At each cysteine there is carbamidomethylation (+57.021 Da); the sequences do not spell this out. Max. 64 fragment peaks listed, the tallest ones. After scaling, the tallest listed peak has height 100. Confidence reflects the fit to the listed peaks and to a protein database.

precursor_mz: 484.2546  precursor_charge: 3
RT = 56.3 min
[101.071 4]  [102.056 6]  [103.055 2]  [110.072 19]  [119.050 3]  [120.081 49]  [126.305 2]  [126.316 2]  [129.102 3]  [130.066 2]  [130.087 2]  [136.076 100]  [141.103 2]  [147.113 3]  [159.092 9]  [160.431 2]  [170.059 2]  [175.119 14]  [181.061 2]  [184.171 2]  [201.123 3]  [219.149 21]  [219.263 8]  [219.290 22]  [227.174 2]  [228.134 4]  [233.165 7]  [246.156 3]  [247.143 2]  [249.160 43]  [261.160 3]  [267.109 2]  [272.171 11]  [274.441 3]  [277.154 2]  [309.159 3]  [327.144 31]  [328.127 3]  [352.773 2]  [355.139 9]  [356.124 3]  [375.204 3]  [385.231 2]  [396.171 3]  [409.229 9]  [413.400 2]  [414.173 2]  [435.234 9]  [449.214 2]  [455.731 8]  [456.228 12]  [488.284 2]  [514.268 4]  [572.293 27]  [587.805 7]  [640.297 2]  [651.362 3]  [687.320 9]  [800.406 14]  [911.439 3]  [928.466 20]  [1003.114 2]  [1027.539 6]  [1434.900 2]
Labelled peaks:
| m/z | ion |
|---|---|
| 175.119 | y1 +R |
| 272.171 | y2 +P |
| 435.234 | y3 +Y |
| 572.293 | y4 +H |
| 687.320 | y5 +D |
| 800.406 | y6 +L |
| 928.466 | y7 +Q |
| 1027.539 | y8 +V |
| 514.268 | y8++ |
| 587.805 | y9++ +F |
| 277.154 | b2 +YL |
| 911.439 | y7-NH3 |
| 455.731 | y7-H2O++ |
| 249.160 | a2 |
| 219.149 | internal-FV-CO |
| 228.134 | internal-VQ |
| 233.165 | internal-LF-CO |
| 247.143 | internal-FV |
| 261.160 | internal-LF |
| 375.204 | internal-FVQ |
| 488.284 | internal-LFVQ |
| 101.071 | imm. Q |
| 110.072 | imm. H |
| 120.081 | imm. F |
| 136.076 | imm. Y |
Top candidate: YLFVQLDHYPR
Estimated probability: 0.99
Intensity explained: 69%; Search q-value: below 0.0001; Species: Drosophila melanogaster; Residues the ladder does not order: Y1-L2

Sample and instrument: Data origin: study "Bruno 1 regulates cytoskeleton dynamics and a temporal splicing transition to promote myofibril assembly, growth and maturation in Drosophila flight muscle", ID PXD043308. Sample source (organism): Drosophila melanogaster. Recorded for this sample: material: flight muscle. Digestion enzyme: trypsin. The measurements used Q Exactive HF as the mass spectrometer and HCD for fragmentation.